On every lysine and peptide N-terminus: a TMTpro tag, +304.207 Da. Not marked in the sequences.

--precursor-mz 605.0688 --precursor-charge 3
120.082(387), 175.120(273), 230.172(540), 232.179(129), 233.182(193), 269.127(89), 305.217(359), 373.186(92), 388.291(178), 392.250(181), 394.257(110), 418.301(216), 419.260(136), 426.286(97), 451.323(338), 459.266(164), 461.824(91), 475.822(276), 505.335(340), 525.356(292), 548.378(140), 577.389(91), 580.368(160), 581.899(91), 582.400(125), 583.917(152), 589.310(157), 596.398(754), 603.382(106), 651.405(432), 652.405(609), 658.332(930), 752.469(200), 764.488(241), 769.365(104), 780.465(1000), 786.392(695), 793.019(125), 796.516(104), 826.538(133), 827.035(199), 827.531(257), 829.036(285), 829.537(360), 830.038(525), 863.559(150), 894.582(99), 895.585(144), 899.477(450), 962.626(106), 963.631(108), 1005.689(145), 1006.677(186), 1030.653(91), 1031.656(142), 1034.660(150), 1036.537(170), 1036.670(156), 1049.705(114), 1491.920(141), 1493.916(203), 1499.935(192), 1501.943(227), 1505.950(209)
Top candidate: NKVVIAEK (confidence 99%)
Elemental formula: C64[13C]21H148N14[15N]6O21
Calculated monoisotopic mass: 1812.1655 Da
Error: +10.5 ppm
Intensity explained: 19%
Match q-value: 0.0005
Precursor neutral mass: 1812.185 Da
Residues the ladder does not order: none
Fragment matches:
| m/z | ion |
|---|---|
| 305.22 | whole tag |
| 419.26 | b1+ |
| 426.29 | b2++ |
| 451.32 | y1+ |
| 475.82 | b3++ |
| 525.36 | b4++ |
| 580.37 | y2+ |
| 581.90 | b5++ |
| 582.40 | b5++ iso1 |
| 651.41 | y3+ |
| 764.49 | y4+ |
| 863.56 | y5+ |
| 962.63 | y6+ |
| 963.63 | y6+ iso1 |
| 1049.71 | b4+ |

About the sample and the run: The sample is from Mus musculus. The sample: run type: fraction series; material: neocortex; fraction: basic pH fraction 20. Proteins were subjected to digestion with trypsin. Precursors were fragmented using HCD; instrument: Orbitrap Exploris 480.